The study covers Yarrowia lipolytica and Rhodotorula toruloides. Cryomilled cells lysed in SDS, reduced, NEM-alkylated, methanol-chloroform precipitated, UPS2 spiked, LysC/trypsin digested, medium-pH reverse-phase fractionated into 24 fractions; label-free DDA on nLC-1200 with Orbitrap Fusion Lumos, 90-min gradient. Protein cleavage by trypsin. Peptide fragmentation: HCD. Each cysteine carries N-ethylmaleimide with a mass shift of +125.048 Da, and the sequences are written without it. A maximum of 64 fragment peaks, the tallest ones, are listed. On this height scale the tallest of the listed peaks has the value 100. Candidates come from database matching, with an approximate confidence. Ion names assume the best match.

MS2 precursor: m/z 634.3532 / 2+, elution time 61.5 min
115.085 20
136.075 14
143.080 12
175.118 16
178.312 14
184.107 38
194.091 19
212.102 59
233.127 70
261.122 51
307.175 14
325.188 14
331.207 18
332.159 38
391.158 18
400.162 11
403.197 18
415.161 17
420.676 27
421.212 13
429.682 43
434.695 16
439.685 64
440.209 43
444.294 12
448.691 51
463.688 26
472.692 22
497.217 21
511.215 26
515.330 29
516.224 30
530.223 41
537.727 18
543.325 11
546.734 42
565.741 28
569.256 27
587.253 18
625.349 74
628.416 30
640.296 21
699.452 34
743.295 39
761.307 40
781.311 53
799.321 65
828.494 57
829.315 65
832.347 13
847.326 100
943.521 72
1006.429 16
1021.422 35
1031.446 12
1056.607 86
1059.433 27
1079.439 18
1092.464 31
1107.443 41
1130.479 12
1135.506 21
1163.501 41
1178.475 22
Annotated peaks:
mz,ion
175.12,y1 +R
331.21,y3 +GV
444.29,y4 +L
515.33,y5 +A
628.42,y6 +I
699.45,y7 +A
828.49,y8 +E
943.52,y9 +D
1056.61,y10 +I
212.10,b2 +QT[Dehydrated]
325.19,b3 +I
440.21,b4 +D
569.26,b5 +E
640.30,b6 +A
194.09,b2-H2O
307.18,b3-H2O
184.11,a2
625.35,precursor-H2O++
Match: QT[Dehydrated]IDEAIALGVR, probability 90%
Formula: C55H94N16O18 | Precursor mass error: -1.1 ppm | Explained intensity: 32% | Backbone bonds with an ion: 9 of 11 | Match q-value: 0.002 | Order taken from the database: Q1-T2, G10-V11